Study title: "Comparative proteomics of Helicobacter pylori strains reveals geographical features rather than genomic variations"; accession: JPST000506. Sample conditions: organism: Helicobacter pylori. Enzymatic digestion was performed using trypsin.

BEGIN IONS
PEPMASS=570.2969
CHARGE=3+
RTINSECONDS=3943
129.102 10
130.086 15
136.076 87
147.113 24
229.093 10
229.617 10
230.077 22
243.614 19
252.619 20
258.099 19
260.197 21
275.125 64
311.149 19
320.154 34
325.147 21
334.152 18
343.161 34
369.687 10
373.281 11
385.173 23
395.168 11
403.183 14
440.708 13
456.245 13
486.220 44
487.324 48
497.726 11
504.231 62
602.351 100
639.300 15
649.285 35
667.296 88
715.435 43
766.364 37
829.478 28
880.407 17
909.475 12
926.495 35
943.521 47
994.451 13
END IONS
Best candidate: HHQTYVDNLNNLIK
Est. probability: 0.65
Alternatives: HHQTYVNDLNNLIK, 0.30
These differ by one swap of neighbours.
Neutral mass: 1707.869 Da
Explained peaks, assuming the first: 129.10 y1-H2O, 130.09 y1-NH3, 136.08 immonium Y, 147.11 y1, 229.09 internal NN, 230.08 internal DN, 243.61 b4-H2O++, 252.62 b4++, 260.20 y2, 275.13 b2, 325.15 b5-H2O++, 334.15 b5++, 343.16 internal DNL, 373.28 y3, 385.17 b3-H2O, 403.18 b3, 486.22 b4-H2O, 487.32 y4, 504.23 b4, 639.30 a5, 649.29 b5-H2O, 667.30 b5, 766.36 b6, 926.50 y8-NH3, 943.52 y8